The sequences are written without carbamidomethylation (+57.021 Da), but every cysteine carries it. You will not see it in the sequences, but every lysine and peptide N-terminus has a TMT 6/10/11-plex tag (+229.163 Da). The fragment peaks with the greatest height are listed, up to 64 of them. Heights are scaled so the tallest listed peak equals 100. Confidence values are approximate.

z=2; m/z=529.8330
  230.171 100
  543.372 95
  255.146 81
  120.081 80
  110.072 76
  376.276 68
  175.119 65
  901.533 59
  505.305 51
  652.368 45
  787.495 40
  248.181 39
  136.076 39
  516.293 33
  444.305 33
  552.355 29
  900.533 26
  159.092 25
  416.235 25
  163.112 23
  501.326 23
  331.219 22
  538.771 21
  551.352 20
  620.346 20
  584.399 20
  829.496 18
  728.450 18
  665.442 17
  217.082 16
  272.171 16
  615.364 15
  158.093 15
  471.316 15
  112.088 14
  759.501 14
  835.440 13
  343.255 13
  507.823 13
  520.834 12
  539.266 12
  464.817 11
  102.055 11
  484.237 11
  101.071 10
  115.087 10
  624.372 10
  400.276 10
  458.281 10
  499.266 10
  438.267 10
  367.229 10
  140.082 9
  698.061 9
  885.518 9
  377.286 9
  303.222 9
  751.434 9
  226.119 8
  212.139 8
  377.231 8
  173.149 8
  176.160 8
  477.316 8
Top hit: TLVPFPR
Probability: 95%
Molecular formula: C48[13C]4H84N11[15N]O11 | Calculated mass: 1057.6487 Da | Precursor mass error: +2.6 ppm | Bond coverage: 5 of 6 | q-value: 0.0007 | Protein's organism: Rattus norvegicus
Ion assignments: 112.088 -> R-NH3 immonium, 120.081 -> F immonium, 158.093 -> y1-NH3, 175.119 -> y1, 230.171 -> whole tag, 255.146 -> y2-NH3, 272.171 -> y2, 303.222 -> a1, 331.219 -> b1, 444.305 -> b2, 499.266 -> y4-NH3, 516.293 -> y4, 520.834 -> precursor-H2O++, 543.372 -> b3, 615.364 -> y5, 728.450 -> y6, 759.501 -> a5, 787.495 -> b5

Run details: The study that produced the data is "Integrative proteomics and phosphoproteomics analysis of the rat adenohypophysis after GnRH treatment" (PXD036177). Sample origin: Rattus norvegicus. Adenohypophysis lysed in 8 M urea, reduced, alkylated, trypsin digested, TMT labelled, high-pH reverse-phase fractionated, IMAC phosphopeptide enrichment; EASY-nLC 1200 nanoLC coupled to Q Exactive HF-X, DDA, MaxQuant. Experimental condition: material: adenohypophysis; multiplexed conditions: negative control and GnRH (gonadorelin) treated. The sample was digested using trypsin. Fragmentation: HCD.